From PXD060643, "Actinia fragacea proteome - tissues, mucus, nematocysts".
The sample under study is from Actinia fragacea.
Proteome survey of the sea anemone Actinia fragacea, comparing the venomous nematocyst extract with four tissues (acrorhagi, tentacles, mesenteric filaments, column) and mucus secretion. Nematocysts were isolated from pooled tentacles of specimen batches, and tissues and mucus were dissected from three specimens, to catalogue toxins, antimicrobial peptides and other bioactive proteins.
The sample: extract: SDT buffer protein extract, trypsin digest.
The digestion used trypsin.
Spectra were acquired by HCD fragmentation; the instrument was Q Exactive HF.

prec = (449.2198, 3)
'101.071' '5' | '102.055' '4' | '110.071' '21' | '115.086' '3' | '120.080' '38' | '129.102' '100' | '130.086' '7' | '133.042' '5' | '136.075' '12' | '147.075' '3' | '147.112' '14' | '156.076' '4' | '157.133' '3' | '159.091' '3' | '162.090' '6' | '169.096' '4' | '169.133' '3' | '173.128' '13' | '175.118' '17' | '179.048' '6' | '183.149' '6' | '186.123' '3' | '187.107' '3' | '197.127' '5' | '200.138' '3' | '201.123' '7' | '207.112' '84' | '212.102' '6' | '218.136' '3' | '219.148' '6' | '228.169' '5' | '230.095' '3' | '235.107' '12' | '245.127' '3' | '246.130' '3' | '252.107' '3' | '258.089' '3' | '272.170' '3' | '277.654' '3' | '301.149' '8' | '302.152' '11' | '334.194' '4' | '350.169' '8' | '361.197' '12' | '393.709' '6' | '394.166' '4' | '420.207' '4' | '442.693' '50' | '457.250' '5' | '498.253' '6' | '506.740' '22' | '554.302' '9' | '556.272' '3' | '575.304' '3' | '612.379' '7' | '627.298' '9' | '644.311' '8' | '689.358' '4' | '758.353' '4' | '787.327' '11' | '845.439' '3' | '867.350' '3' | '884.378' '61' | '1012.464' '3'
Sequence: SFVKPC(+57.02)EHWR
Confidence: 0.99
Modifications: carbamidomethylation on C6; Calculated monoisotopic mass: 1344.6397 Da; Error: -1.6 ppm; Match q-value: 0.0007; Precursor neutral mass: 1344.638 Da
Fragment assignments:
- 207.112: a2
- 884.378: y6
- 442.693: y6^2
- 120.080: imm. F
- 506.740: y7^2
- 110.071: imm. H
- 175.118: y1
- 235.107: b2
- 361.197: y2
- 787.327: y5
- 627.298: y4
- 498.253: y3
- 228.169: int(VK)
- 133.042: imm. C(cam)
- 102.055: imm. E
- 394.166: y5^2
- 420.207: y9^3
- 556.272: y8^2
- 867.350: y6-NH3
- 230.095: int(PC(+57.02)-CO)
- 258.089: int(PC(+57.02))
- 159.091: imm. W
- 1012.464: y7